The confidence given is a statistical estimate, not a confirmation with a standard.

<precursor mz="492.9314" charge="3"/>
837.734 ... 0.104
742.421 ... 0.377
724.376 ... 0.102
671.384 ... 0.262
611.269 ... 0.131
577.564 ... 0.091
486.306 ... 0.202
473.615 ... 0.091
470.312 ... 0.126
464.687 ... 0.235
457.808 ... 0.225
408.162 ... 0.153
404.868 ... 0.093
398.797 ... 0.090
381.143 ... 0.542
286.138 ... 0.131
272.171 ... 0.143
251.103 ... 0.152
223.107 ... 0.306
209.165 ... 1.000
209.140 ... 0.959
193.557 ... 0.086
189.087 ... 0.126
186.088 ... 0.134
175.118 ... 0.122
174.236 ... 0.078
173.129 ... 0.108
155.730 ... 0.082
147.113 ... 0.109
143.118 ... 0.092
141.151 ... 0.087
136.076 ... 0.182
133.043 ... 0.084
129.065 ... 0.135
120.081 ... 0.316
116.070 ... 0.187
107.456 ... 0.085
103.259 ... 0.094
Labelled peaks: y1 +R (175.118); y2 +P (272.171); y4 +TI (486.306); y6 +GQ (671.384); y7 +A (742.421); b2 +SY (251.103); a2 (223.107); imm Y (136.076)
Call: SYSLNAVAGQTIPR, 90%
Chemical formula: C64H105N19O21
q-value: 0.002
Protein: EGF-like domain-containing protein (DDB_G0270488, Q55E77)
Position in protein: 510-523
Protein's organism: Dictyostelium discoideum
Precursor neutral mass: 1475.772 Da

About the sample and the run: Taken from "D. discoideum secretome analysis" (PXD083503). Organism of origin: Dictyostelium discoideum. Recorded for this sample: material: culture supernatant (secretome); treatment: starvation; time: 6 h; medium: phosphate buffer-sorbitol with 100 µM CaCl2. Digestion was done with trypsin. Acquired on Q Exactive.